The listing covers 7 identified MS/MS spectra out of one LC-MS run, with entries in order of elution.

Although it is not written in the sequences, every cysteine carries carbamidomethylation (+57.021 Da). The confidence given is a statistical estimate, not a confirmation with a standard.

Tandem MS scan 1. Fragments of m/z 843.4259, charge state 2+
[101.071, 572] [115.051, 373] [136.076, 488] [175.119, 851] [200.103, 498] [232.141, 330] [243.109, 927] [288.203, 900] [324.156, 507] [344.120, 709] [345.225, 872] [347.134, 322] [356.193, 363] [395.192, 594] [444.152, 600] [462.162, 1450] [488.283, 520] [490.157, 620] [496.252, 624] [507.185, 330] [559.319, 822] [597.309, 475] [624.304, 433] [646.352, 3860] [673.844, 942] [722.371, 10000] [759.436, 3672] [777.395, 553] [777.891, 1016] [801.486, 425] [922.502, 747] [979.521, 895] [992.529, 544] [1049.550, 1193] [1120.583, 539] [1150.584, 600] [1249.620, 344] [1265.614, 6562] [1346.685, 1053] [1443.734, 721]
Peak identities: 175.119 -> y(1) +R, 232.141 -> y(2) +G, 345.225 -> y(3) +L, 597.309 -> y(5) +HD, 992.529 -> y(9), 1049.550 -> y(10) +G, 1120.583 -> y(11) +A, 1249.620 -> y(12) +E, 1346.685 -> y(13) +P, 673.844 -> y(13)^2, 1443.734 -> y(14) +P, 722.371 -> y(14)^2, 115.051 -> b(1) +[Carbamyl]-A, 243.109 -> b(2) +Q, 777.395 -> y(15)-H2O^2, 777.891 -> y(15)-NH3^2, 324.156 -> internal-PPE, 395.192 -> internal-PPEA, 101.071 -> imm. Q
Proposed sequence: [Carbamyl]-AQPPEAGPQGLHDLGR - 99%
Elemental formula: C71H112N24O24; Calculated monoisotopic mass: 1684.8281 Da; Share of listed intensity explained: 47%; From protein: Extended synaptotagmin-2 (ESYT2, A0FGR8); Location: 720-735; Organism: Homo sapiens; Observed mass: 1684.837 Da

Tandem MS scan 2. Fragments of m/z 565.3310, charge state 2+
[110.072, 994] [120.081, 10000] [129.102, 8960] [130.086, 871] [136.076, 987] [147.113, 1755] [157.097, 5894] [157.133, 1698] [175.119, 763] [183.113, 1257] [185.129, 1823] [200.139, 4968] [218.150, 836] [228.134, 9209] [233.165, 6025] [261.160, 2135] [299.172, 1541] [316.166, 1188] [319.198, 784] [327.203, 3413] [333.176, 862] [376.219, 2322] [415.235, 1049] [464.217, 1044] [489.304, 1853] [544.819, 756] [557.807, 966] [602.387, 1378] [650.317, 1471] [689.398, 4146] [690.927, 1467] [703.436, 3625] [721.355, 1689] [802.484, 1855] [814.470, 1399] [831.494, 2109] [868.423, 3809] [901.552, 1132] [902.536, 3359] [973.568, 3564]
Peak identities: 147.113 -> y(1) +K, 218.150 -> y(2) +A, 319.198 -> y(3) +T, 376.219 -> y(4) +G, 489.304 -> y(5) +L, 602.387 -> y(6) +L, 703.436 -> y(7) +T, 831.494 -> y(8) +Q, 902.536 -> y(9) +A, 973.568 -> y(10) +A, 157.097 -> b(1) +[Carbamyl]-I, 228.134 -> b(2) +A, 299.172 -> b(3) +A, 130.086 -> y(1)-NH3, 814.470 -> y(8)-NH3, 129.102 -> a(1), 200.139 -> a(2)
Proposed sequence: [Carbamyl]-IAAQTLLGTAK - 90%
Elemental formula: C49H88N14O16; Calculated monoisotopic mass: 1128.6503 Da; Share of listed intensity explained: 52%; From protein: Pyrroline-5-carboxylate reductase 3 (PYCR3, Q53H96); Location: 208-218; Organism: Homo sapiens; Observed mass: 1128.647 Da

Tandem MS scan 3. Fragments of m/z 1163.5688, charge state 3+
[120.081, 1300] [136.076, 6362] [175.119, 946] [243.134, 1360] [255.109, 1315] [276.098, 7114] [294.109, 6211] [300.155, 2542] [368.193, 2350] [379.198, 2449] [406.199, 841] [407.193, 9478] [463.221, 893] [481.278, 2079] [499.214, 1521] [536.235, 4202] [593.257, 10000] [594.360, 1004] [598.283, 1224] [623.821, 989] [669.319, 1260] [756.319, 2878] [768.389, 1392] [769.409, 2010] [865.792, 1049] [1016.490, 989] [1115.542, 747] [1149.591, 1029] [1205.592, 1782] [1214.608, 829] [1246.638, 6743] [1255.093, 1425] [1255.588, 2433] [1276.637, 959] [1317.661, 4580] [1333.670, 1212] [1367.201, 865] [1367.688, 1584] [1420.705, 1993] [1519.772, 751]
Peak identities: 175.119 -> y(1) +R, 769.409 -> y(6), 1149.591 -> y(10), 1246.638 -> y(11) +P, 623.821 -> y(11)^2, 1333.670 -> y(12) +S, 1420.705 -> y(13) +S, 1519.772 -> y(14) +V, 1317.661 -> y(25)^2, 294.109 -> b(2) +[Carbamyl]-SY, 407.193 -> b(3) +I, 536.235 -> b(4) +E, 593.257 -> b(5) +G, 756.319 -> b(6) +Y, 276.098 -> b(2)-H2O, 379.198 -> a(3), 243.134 -> internal-IE, 300.155 -> internal-IEG, 406.199 -> internal-YIE, 463.221 -> internal-YIEG, 499.214 -> internal-PSQAD, 598.283 -> internal-PSQADV, 120.081 -> imm. F, 136.076 -> imm. Y
Proposed sequence: [Carbamyl]-SYIEGYVPSQADVAVFEAVSSPPPADLCHALR - 90%
Elemental formula: C155H234N40O50S; Calculated monoisotopic mass: 3487.6718 Da; Share of listed intensity explained: 78%; From protein: Elongation factor 1-beta (EEF1B2, P24534); Location: 23-54; Organism: Homo sapiens; Observed mass: 3487.685 Da

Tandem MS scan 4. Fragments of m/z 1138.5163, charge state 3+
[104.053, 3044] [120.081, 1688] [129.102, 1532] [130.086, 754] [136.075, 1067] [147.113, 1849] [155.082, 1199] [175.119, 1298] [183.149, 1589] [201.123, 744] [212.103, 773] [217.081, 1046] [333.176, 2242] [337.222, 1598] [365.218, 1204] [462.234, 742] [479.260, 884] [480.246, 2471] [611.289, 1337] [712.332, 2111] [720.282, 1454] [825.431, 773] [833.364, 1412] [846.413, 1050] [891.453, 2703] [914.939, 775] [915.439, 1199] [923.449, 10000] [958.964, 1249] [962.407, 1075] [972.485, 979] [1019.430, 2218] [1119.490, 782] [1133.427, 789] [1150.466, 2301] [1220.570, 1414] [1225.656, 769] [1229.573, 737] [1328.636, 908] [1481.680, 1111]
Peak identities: 147.113 -> y(1) +K, 333.176 -> y(3) +GE, 480.246 -> y(4) +F, 611.289 -> y(5) +M, 712.332 -> y(6) +T, 972.485 -> y(8) +FL, 1220.570 -> y(10) +TM[Oxidation], 1481.680 -> y(12) +NF, 846.413 -> y(14)^2 +PI, 923.449 -> y(16)^2 +PG, 958.964 -> y(17)^2 +A, 212.103 -> b(2) +NP, 720.282 -> b(6), 833.364 -> b(7) +L, 962.407 -> b(8) +E, 1019.430 -> b(9) +G, 1150.466 -> b(10) +M, 129.102 -> y(1)-H2O, 130.086 -> y(1)-NH3, 462.234 -> y(4)-H2O, 891.453 -> y(16)-CH4SO^2, 914.939 -> y(16)-NH3^2, 155.082 -> internal-PG, 217.081 -> internal-TD, 365.218 -> internal-PGPI, 479.260 -> internal-PGPIN, 104.053 -> imm. M, 120.081 -> imm. F, 136.075 -> imm. Y, 915.439 -> y(16)-NH3^2 iso1
Proposed sequence: NPTDEYLEGMMSEAPGPINFTM[Oxidation]FLTMFGEK - 99%
Elemental formula: C151H225N33O49S4; Calculated monoisotopic mass: 3412.5012 Da; Share of listed intensity explained: 84%; From protein: Myosin regulatory light polypeptide 9 (MYL9, P24844); Location: 64-93; Organism: Homo sapiens; Observed mass: 3412.527 Da

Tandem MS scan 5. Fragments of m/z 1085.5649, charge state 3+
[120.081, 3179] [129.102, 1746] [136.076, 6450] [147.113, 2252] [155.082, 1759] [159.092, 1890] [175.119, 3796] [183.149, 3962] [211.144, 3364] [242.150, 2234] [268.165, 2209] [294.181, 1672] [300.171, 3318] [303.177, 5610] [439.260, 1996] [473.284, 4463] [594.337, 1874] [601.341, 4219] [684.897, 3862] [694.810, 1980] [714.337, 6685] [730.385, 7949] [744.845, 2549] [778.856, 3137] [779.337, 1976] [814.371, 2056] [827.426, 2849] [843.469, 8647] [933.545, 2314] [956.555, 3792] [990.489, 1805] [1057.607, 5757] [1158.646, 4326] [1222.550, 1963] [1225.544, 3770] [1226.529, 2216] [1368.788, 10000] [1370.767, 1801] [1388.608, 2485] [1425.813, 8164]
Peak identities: 175.119 -> y(1) +R, 303.177 -> y(3) +GA, 473.284 -> y(5) +GL, 601.341 -> y(6) +Q, 730.385 -> y(7) +E, 843.469 -> y(8) +L, 956.555 -> y(9) +L, 1057.607 -> y(10) +T, 1158.646 -> y(11) +T, 1368.788 -> y(13) +PL, 684.897 -> y(13)^2, 1425.813 -> y(14) +G, 300.171 -> b(2) +LW, 1225.544 -> b(11), 1388.608 -> b(12) +Y, 155.082 -> internal-GP, 183.149 -> internal-PL-CO, 211.144 -> internal-PL, 242.150 -> internal-LQ, 268.165 -> internal-LGP, 136.076 -> imm. Y, 159.092 -> imm. W
Proposed sequence: LWPELQDNGGDYVSAALGPLTTLLEQGLGAR - 90%
Elemental formula: C145H228N38O47; Calculated monoisotopic mass: 3253.6619 Da; Share of listed intensity explained: 70%; From protein: Nucleolar protein 6 (NOL6, Q9H6R4); Location: 491-521; Organism: Homo sapiens; Observed mass: 3253.673 Da

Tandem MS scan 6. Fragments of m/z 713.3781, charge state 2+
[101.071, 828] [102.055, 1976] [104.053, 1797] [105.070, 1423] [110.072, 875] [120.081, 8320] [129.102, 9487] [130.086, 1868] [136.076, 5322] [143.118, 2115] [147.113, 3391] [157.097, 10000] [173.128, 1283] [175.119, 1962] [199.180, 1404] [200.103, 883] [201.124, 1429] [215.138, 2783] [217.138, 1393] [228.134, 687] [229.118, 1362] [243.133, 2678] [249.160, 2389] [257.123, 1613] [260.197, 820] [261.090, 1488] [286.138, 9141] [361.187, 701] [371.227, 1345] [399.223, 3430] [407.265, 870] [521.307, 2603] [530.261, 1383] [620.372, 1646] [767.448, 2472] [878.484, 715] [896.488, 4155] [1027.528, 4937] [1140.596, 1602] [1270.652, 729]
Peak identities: 147.113 -> y(1) +K, 260.197 -> y(2) +L, 407.265 -> y(3) +F, 521.307 -> y(4) +N, 620.372 -> y(5) +V, 767.448 -> y(6) +F, 896.488 -> y(7) +E, 1027.528 -> y(8) +M, 1140.596 -> y(9) +I, 157.097 -> b(1) +[Carbamyl]-L, 286.138 -> b(2) +E, 399.223 -> b(3) +I, 530.261 -> b(4) +M, 130.086 -> y(1)-NH3, 878.484 -> y(7)-H2O, 129.102 -> a(1), 371.227 -> a(3), 215.138 -> internal-EI-CO, 243.133 -> internal-EI, 261.090 -> internal-ME, 361.187 -> internal-FVN, 102.055 -> imm. E, 104.053 -> imm. M, 120.081 -> imm. F
Proposed sequence: [Carbamyl]-LEIMEFVNFLK - 99%
Elemental formula: C67H104N14O18S; Calculated monoisotopic mass: 1424.7374 Da; Share of listed intensity explained: 76%; From protein: Mitochondrial inner membrane m-AAA protease component AFG3L2 (AFG3L2, Q9Y4W6); Location: 318-328; Organism: Homo sapiens; Observed mass: 1424.742 Da

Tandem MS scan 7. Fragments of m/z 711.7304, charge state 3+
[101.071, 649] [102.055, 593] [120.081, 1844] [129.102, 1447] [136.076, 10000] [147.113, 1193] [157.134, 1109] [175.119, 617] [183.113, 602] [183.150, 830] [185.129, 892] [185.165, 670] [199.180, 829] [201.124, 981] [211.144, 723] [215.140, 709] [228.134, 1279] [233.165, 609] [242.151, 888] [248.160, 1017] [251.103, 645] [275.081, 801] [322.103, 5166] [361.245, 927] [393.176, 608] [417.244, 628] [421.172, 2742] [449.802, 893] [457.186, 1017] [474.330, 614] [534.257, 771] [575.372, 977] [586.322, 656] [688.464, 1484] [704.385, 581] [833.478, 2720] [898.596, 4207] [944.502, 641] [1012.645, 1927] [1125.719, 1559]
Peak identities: 147.113 -> y(1) +K, 248.160 -> y(2) +T, 361.245 -> y(3) +L, 474.330 -> y(4) +L, 575.372 -> y(5) +T, 688.464 -> y(6) +L, 898.596 -> y(8) +PL, 449.802 -> y(8)^2, 1012.645 -> y(9) +N, 1125.719 -> y(10) +L, 322.103 -> b(2) +[Carbamyl]-DY, 421.172 -> b(3) +V, 534.257 -> b(4) +L, 129.102 -> y(1)-H2O, 393.176 -> a(3), 183.113 -> internal-SI-H2O, 183.150 -> internal-PL-CO, 201.124 -> internal-SI, 211.144 -> internal-PL, 215.140 -> internal-LT, 228.134 -> internal-LN, 275.081 -> internal-NC, 136.076 -> imm. Y
Proposed sequence: [Carbamyl]-DYVLNCSILNPLLTLLTK - 99%
Elemental formula: C96H161N23O29S; Calculated monoisotopic mass: 2132.1551 Da; Share of listed intensity explained: 73%; From protein: Importin subunit alpha-7 (KPNA6, O60684); Location: 203-220; Organism: Homo sapiens; Observed mass: 2132.169 Da

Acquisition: The sample is from Homo sapiens. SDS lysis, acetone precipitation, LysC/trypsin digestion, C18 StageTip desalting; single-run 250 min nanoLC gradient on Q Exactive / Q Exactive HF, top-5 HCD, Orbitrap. Experimental condition: material: cell line; strain: KURAMOCHI. The protein sample was treated with trypsin for digestion. For these spectra the fragmentation method was HCD.